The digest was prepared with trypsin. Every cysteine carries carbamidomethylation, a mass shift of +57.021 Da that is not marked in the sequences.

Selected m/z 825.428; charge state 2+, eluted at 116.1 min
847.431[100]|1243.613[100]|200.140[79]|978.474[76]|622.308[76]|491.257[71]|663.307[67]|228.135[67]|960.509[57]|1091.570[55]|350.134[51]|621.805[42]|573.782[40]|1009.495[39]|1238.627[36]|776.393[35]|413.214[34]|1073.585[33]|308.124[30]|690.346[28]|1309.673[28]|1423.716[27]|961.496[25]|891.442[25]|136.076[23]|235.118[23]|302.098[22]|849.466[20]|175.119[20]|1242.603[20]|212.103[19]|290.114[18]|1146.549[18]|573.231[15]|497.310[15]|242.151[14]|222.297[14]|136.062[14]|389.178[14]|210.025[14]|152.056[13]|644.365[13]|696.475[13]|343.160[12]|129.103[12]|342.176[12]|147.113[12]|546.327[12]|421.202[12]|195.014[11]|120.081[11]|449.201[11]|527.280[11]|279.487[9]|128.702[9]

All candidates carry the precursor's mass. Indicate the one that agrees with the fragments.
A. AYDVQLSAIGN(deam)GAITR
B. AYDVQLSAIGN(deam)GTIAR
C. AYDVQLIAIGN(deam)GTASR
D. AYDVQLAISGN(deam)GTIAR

Option C. Counting the matched b and y ions gives 7 for A, 7 for B, 10 for C and 8 for D.

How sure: secure, 98%
Annotated peaks: 136.076 -> imm(Y) | 175.119 -> y1 | 242.151 -> int(AIG) | 343.160 -> int(DVQ) | 350.134 -> b3 | 449.201 -> b4 | 491.257 -> y5 | 663.307 -> y7 | 690.346 -> b6 | 776.393 -> y8 | 847.431 -> y9 | 960.509 -> y10 | 1073.585 -> y11